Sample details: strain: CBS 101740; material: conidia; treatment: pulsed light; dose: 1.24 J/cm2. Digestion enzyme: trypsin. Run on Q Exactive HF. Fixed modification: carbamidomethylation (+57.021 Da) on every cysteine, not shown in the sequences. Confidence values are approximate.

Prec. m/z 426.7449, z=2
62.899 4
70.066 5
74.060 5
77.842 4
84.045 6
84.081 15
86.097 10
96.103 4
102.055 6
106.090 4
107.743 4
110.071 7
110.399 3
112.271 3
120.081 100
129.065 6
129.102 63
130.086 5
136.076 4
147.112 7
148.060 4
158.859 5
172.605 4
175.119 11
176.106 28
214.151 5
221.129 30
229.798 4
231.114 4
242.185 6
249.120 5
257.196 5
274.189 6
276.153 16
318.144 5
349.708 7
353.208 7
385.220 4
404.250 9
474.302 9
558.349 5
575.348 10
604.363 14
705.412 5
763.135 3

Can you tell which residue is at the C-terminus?
Residue: glutamate (E).

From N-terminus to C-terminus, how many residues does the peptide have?
Its length is 7 residues.

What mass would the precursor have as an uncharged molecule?
From (m/z − 1.00728) × 2 we get 851.475 Da.

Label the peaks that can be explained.
148.06 y(1) +E, 276.15 y(2) +K, 404.25 y(3) +K, 604.36 y(5) +SL, 705.41 y(6) +T, 353.21 y(6)(2+), 249.12 b(2) +FT, 231.11 b(2)-H2O, 318.14 b(3)-H2O, 221.13 a(2), 242.19 int. LK, 257.20 int. KK, 74.06 immonium T, 84.05 immonium E-H2O, 84.08 immonium K-NH3, 86.10 immonium L/I, 102.06 immonium E, 120.08 immonium F

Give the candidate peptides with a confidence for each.
* FTSLKKE [probable]

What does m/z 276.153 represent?
At m/z 276.153 the ion is y(2), which denotes the last 2 residues (KE), charge 1+.

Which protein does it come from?
Thioredoxin domain-containing protein (ASPBRDRAFT_44112, A0A1L9UHR9), residues 216 to 222.